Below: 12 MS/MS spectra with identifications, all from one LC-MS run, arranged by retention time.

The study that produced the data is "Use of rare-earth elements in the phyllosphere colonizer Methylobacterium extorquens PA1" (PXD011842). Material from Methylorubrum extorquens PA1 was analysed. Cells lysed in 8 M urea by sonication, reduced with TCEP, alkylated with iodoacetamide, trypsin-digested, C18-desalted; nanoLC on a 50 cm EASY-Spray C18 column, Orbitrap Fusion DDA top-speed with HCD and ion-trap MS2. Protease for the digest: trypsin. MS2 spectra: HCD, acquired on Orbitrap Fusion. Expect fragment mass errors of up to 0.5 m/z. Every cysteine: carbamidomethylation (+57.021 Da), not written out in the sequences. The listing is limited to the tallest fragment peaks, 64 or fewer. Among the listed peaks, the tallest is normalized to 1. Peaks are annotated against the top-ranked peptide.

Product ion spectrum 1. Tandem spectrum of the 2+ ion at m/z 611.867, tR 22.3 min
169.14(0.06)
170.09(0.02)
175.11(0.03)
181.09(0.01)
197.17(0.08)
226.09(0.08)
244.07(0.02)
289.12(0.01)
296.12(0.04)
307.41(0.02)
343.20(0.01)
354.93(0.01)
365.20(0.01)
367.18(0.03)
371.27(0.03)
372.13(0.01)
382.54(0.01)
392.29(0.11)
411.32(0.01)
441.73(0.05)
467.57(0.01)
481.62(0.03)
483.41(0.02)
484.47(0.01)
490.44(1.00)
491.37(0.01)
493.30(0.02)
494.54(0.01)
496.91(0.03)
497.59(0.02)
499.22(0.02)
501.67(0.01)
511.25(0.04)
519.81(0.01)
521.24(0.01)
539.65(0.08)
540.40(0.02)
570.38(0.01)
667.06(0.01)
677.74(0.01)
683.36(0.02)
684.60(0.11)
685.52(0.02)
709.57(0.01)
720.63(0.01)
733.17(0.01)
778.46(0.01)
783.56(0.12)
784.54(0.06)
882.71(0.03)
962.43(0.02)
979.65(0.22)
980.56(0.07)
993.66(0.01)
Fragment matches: 175.11: y1; 226.09: b3-H2O; 244.07: b3; 371.27: y3; 372.13: y3 M+1; 392.29: y7(2+); 490.44: y9(2+); 684.60: y6; 685.52: y6 M+1; 783.56: y7; 784.54: y7 M+1; 882.71: y8; 979.65: y9; 980.56: y9 M+1
ID: GSVPVVANKPVR
Estimated probability: 0.99

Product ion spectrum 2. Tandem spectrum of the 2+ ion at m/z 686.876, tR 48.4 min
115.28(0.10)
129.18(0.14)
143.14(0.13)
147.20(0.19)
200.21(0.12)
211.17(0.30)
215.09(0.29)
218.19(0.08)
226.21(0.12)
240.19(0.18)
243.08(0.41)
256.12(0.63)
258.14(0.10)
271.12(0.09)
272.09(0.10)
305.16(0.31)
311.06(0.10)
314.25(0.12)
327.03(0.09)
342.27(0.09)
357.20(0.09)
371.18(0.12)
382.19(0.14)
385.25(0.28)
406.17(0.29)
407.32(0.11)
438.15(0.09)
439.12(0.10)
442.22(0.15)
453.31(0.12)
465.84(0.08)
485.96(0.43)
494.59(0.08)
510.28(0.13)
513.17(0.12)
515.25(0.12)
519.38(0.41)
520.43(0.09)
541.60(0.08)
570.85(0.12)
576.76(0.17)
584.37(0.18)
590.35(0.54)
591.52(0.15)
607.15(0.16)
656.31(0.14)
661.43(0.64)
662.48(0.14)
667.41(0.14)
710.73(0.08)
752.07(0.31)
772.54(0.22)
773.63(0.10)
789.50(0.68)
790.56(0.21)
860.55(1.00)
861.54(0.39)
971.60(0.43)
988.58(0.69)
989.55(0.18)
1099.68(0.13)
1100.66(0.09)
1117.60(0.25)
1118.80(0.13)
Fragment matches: 129.18: y1-H2O; 143.14: b2; 147.20: y1; 200.21: y2-H2O; 218.19: y2; 256.12: b3; 305.16: y3; 357.20: a4; 385.25: b4; 406.17: y4; 407.32: y4 M+1; 485.96: y10-H2O(2+); 494.59: y10(2+); 513.17: b5; 519.38: y5; 520.43: y5 M+1; 584.37: b6; 590.35: y6; 591.52: y6 M+1; 661.43: y7; 662.48: y7 M+1; 789.50: y8; 790.56: y8 M+1; 860.55: y9; 861.54: y9 M+1; 988.58: y10; 989.55: y10 M+1; 1117.60: y11; 1118.80: y11 M+1
ID: AALEQAQAALTSAK
Estimated probability: 0.99

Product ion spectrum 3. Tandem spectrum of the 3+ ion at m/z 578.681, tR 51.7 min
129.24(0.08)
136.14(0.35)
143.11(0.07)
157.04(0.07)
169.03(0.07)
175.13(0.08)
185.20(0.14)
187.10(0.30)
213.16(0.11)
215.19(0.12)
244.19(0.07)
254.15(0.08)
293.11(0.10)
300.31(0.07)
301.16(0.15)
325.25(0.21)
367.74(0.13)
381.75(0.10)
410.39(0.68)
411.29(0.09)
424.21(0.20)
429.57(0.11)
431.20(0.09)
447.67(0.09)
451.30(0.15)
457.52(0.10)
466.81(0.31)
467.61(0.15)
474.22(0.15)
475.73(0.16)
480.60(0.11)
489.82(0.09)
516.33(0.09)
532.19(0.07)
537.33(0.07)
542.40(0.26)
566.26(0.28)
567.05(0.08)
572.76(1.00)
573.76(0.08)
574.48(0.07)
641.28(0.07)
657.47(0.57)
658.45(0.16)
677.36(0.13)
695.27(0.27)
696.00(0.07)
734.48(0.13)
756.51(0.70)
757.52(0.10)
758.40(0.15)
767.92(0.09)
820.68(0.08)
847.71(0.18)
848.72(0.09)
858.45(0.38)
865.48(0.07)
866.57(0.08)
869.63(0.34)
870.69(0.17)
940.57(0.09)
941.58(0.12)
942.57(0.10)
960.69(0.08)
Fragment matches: 129.24: y1-H2O; 215.19: y4(2+); 244.19: y2; 301.16: y3; 489.82: b9(2+); 542.40: y5; 572.76: precursor-H2O(3+); 657.47: y6; 658.45: y6 M+1; 734.48: b7-H2O; 756.51: y7; 757.52: y7 M+1; 767.92: y14(2+); 865.48: b8; 869.63: y8; 870.69: y8 M+1; 960.69: b9-H2O
ID: EAKRPIGILVDLQGPK
Estimated probability: 0.99

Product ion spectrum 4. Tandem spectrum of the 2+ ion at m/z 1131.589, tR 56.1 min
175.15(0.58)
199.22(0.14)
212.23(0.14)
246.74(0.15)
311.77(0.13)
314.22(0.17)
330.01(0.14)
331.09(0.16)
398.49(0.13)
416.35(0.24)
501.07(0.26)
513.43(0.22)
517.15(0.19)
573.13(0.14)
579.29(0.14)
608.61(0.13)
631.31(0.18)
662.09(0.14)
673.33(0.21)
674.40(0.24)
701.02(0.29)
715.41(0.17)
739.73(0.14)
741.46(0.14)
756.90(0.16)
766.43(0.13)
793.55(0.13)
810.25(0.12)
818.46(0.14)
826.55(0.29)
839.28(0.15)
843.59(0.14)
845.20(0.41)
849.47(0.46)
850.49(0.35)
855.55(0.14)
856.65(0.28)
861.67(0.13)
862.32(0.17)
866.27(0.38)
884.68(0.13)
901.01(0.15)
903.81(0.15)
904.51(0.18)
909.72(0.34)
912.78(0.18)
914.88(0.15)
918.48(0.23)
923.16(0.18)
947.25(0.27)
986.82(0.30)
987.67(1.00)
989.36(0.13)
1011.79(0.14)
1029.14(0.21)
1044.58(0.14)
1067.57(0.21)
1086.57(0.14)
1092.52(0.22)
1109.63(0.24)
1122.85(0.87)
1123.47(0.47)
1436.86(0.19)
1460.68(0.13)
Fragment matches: 175.15: y1; 398.49: b4; 513.43: b5; 608.61: b6-H2O; 631.31: y5; 826.55: b8; 855.55: a9; 866.27: b16(2+); 1067.57: y18(2+); 1122.85: precursor-H2O(2+); 1436.86: y12
ID: AGLRDLAEGQKVTYEVEIDR
Estimated probability: 0.99

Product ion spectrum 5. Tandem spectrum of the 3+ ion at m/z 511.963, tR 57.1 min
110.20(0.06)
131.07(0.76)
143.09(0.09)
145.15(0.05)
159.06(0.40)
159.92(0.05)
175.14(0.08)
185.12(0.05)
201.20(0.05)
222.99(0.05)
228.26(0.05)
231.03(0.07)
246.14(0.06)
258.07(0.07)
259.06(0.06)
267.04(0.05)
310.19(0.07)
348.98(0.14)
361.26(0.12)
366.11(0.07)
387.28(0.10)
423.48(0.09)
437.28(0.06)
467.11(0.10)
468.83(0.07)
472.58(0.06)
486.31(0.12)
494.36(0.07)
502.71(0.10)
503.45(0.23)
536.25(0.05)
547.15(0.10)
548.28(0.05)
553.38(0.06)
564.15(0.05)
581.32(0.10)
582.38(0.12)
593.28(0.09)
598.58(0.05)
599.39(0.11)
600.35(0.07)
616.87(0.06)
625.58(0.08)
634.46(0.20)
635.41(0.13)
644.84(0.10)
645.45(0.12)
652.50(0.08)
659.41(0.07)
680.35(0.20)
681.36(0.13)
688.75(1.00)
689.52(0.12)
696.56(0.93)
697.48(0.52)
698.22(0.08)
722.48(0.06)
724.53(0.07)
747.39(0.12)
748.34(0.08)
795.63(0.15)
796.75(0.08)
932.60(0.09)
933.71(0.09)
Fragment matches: 110.20: immonium H; 131.07: a2; 159.06: b2; 175.14: y1; 246.14: b3; 361.26: b8-H2O(2+); 387.28: y3; 467.11: y8(2+); 486.31: y4; 581.32: y5-H2O; 582.38: y5-NH3; 599.39: y5; 644.84: y12(2+); 680.35: b14(2+); 688.75: y13(2+); 696.56: y6; 697.48: y6 M+1; 795.63: y7; 796.75: y7 M+1; 932.60: y8
ID: SASGGLEHVPLVIVR
Estimated probability: 0.99

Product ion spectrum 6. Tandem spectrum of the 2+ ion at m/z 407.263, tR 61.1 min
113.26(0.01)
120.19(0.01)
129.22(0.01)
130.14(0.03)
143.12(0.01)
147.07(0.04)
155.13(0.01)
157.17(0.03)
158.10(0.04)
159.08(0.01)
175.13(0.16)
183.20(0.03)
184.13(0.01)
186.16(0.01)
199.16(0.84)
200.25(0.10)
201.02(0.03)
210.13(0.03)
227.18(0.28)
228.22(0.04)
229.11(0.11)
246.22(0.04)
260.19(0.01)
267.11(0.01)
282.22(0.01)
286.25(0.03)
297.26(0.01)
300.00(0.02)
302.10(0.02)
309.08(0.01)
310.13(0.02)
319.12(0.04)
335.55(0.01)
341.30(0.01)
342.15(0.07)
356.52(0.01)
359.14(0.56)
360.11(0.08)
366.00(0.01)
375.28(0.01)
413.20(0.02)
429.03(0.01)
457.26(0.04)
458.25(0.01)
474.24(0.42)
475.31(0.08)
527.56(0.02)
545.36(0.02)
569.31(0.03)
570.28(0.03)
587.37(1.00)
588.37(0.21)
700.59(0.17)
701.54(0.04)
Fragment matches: 157.17: y1-H2O; 158.10: y1-NH3; 175.13: y1; 199.16: a2; 210.13: b2-NH3; 227.18: b2; 229.11: y2-NH3; 246.22: y2; 359.14: y3; 360.11: y3 M+1; 457.26: y4-NH3; 458.25: y4-NH3 M+1; 474.24: y4; 475.31: y4 M+1; 569.31: y5-H2O; 570.28: y5-NH3; 587.37: y5; 588.37: y5 M+1; 700.59: y6; 701.54: y6 M+1
ID: LLIDLAR
Estimated probability: 0.99

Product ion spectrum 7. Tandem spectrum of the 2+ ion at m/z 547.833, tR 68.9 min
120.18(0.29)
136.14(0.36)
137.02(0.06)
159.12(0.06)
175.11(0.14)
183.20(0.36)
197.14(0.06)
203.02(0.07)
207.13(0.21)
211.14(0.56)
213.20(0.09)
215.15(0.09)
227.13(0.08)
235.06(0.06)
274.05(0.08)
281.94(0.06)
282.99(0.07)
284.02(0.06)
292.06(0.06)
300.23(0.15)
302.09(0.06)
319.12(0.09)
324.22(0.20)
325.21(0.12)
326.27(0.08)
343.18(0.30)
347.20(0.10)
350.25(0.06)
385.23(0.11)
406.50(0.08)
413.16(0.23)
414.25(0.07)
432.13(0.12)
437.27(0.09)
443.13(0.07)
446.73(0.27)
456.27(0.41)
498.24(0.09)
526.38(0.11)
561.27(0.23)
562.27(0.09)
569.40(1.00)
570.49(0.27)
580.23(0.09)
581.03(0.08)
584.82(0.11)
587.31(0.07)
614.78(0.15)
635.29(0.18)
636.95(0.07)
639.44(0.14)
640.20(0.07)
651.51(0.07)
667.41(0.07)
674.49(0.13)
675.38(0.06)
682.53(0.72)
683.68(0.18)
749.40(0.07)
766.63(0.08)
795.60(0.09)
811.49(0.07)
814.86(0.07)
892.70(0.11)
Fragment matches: 175.11: y1 or a2; 203.02: b2; 300.23: b3; 343.18: y3; 385.23: a4; 413.16: b4; 414.25: b4 M+1; 446.73: y8(2+); 456.27: y4; 526.38: b5; 569.40: y5; 570.49: y5 M+1; 639.44: b6; 682.53: y6; 683.68: y6 M+1; 795.60: y7; 892.70: y8
ID: SDPLILIPAR
Estimated probability: 0.99

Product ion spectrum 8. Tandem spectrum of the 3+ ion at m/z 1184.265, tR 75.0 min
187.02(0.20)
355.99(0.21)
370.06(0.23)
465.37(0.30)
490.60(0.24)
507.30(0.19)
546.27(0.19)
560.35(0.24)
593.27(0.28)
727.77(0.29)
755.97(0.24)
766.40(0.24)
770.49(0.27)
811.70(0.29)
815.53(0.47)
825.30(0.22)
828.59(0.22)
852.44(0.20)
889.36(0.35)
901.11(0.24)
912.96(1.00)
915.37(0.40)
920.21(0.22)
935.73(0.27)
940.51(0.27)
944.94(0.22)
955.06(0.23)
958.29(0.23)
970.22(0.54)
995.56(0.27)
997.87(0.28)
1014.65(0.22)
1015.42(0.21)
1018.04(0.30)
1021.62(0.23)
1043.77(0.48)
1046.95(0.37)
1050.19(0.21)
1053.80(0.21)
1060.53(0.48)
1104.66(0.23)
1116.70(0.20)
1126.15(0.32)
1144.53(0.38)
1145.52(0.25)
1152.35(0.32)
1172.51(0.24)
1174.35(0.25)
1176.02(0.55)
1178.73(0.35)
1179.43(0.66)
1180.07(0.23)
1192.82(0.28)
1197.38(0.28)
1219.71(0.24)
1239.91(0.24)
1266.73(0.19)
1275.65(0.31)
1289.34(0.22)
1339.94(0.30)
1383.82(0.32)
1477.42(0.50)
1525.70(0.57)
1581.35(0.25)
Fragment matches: 560.35: y6; 770.49: b21(3+); 815.53: b16(2+); 889.36: b17(2+); 915.37: y9; 1043.77: y10; 1060.53: y29(3+); 1178.73: precursor-H2O(3+); 1239.91: y22(2+); 1275.65: b13; 1289.34: y23(2+); 1339.94: y24(2+); 1525.70: y28(2+)
ID: ATSIQVDASTVSDPEKFKQFQEAQNQLSGALGR
Estimated probability: 0.90

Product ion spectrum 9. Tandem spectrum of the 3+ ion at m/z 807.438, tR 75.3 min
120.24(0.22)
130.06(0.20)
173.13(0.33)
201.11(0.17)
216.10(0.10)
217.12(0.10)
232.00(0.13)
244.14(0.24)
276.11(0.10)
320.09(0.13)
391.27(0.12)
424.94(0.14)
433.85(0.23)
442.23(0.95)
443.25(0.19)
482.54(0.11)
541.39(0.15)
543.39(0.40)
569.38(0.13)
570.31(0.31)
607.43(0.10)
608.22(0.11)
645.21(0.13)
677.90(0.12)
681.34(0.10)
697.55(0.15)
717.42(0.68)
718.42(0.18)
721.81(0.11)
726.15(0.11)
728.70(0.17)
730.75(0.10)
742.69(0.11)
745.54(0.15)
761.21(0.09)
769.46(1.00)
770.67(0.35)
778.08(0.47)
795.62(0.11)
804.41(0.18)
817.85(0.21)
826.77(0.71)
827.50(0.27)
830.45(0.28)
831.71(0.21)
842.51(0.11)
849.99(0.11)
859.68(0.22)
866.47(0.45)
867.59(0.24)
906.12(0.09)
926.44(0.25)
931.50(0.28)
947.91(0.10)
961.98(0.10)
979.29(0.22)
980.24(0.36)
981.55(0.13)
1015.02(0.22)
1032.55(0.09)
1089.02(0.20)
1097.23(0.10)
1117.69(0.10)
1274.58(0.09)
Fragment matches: 173.13: a2; 201.11: b2; 232.00: y2; 244.14: a3; 433.85: b8(2+); 442.23: y4; 443.25: y4 M+1; 482.54: b9(2+); 541.39: b5; 570.31: y5; 607.43: y12-H2O(2+); 681.34: y13(2+) or b14(2+); 717.42: y6; 718.42: y6 M+1; 745.54: b15(2+); 769.46: b7; 778.08: y15(2+); 826.77: y16(2+); 830.45: y7; 866.47: b8; 867.59: b8 M+1; 926.44: b18(2+); 931.50: y8; 1032.55: a10; 1117.69: y10
ID: TVAIRLDPPPEGGGETLFQPIGR
Estimated probability: 0.99

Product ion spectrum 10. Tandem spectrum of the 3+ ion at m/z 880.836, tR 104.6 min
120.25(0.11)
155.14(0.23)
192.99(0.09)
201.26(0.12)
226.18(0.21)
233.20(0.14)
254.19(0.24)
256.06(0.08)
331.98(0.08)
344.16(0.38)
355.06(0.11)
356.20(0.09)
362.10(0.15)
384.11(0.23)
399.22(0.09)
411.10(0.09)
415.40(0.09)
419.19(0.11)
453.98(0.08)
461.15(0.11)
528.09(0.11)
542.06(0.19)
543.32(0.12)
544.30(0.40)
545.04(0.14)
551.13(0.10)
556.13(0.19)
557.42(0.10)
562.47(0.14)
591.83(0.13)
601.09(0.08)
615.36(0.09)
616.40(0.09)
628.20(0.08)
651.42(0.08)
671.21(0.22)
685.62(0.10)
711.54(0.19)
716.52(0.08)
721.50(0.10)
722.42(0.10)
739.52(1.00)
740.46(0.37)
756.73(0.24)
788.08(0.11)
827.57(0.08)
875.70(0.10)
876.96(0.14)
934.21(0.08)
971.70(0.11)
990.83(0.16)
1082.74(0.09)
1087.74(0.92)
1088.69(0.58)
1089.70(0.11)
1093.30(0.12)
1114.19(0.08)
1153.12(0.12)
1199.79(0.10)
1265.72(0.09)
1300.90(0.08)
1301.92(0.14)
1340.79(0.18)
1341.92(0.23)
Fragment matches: 120.25: immonium F; 201.26: y3(2+); 419.19: b8(2+); 543.32: y5; 544.30: y11(2+); 551.13: b10(2+); 671.21: y14(2+); 685.62: y7; 711.54: a7; 721.50: y15(2+) or b7-H2O; 722.42: b7-NH3; 739.52: b7; 740.46: b7 M+1; 756.73: y8; 934.21: b18-H2O(2+); 971.70: a9; 990.83: y10; 1082.74: b10-H2O; 1087.74: y11; 1088.69: y11 M+1; 1093.30: y22(2+); 1199.79: b11; 1300.90: b12; 1340.79: y14
ID: RLDALGIPYTVTPGVPSFAAAAALLR
Estimated probability: 0.99

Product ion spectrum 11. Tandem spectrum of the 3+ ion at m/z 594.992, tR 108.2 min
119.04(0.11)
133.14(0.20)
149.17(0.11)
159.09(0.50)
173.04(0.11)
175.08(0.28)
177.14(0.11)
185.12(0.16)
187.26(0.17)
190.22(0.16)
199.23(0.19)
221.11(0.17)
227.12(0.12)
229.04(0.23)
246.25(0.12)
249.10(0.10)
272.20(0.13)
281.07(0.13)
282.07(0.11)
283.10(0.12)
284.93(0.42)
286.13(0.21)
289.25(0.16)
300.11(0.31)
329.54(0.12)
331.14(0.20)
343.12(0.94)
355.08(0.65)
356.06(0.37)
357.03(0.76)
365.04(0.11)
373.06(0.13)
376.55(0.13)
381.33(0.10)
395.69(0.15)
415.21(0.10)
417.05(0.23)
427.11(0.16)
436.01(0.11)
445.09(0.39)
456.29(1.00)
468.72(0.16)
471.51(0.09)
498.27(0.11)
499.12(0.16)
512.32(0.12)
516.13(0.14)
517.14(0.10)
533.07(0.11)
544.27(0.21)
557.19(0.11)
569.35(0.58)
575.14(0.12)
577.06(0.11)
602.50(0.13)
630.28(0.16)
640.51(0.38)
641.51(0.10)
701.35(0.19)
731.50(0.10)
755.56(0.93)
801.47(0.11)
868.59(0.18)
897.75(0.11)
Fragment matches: 175.08: y1; 246.25: y2; 331.14: b4; 343.12: y3; 456.29: y4; 569.35: y5; 630.28: b7; 640.51: y6; 641.51: y6 M+1; 755.56: y7; 868.59: y8
ID: GSADSVLVDAIDAILPAR
Estimated probability: 0.99

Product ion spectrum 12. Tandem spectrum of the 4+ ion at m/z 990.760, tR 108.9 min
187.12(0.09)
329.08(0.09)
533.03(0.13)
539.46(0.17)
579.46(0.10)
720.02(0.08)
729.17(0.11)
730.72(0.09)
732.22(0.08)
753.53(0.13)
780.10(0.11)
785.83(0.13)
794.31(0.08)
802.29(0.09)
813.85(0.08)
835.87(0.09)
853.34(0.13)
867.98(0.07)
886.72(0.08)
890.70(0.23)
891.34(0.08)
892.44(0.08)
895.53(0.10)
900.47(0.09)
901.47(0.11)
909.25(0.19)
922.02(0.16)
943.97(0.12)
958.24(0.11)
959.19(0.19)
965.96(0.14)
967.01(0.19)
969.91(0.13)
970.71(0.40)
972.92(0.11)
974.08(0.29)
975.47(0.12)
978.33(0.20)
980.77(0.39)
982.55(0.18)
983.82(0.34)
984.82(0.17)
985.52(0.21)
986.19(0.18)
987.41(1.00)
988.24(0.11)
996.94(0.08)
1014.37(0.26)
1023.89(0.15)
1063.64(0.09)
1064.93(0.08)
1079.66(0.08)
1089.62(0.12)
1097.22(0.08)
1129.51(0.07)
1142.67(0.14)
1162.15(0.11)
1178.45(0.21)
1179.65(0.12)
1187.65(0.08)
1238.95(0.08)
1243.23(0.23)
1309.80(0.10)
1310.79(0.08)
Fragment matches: 329.08: b4; 539.46: y5 or b6; 729.17: b13(2+); 753.53: y7; 835.87: y22(3+); 895.53: b9; 900.47: y8; 1014.37: b18(2+); 1063.64: y9; 1142.67: b20(2+); 1178.45: b21(2+) or y10; 1309.80: b12; 1310.79: b12 M+1
ID: VGGDPLKLDWEVFKDTLIEQAEQGIDYFTIHAGVR
Estimated probability: 0.90